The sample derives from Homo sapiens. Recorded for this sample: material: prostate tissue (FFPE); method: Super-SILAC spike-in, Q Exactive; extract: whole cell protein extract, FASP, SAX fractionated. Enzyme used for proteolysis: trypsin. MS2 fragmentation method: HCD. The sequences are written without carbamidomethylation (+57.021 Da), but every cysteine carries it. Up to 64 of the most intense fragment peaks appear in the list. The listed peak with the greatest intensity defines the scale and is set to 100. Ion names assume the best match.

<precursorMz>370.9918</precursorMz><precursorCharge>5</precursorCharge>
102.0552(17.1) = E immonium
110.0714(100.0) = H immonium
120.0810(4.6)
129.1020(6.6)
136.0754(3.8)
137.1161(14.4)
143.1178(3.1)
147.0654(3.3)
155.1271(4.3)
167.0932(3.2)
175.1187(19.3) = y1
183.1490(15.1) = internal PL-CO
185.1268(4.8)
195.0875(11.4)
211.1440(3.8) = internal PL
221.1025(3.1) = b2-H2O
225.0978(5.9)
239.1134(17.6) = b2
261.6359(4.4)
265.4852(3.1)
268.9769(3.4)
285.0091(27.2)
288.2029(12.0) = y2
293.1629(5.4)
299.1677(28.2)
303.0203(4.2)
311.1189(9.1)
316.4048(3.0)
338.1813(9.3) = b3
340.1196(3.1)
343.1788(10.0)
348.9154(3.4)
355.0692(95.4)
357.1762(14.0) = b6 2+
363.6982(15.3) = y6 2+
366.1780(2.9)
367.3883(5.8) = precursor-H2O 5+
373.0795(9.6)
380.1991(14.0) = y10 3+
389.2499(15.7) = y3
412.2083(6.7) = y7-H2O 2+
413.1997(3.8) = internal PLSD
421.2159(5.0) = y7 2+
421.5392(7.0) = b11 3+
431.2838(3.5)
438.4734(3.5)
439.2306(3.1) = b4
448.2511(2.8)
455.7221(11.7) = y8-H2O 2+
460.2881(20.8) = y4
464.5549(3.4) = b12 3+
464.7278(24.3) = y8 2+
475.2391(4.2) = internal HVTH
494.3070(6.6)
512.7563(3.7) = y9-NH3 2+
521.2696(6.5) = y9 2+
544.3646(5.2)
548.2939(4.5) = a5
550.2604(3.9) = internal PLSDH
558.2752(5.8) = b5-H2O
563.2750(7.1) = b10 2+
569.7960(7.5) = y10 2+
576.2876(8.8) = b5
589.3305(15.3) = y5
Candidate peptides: {"THVTHHPLSDHEATLR": "low, 50%", "THVTHHPISDHEATLR": "low, 50%"}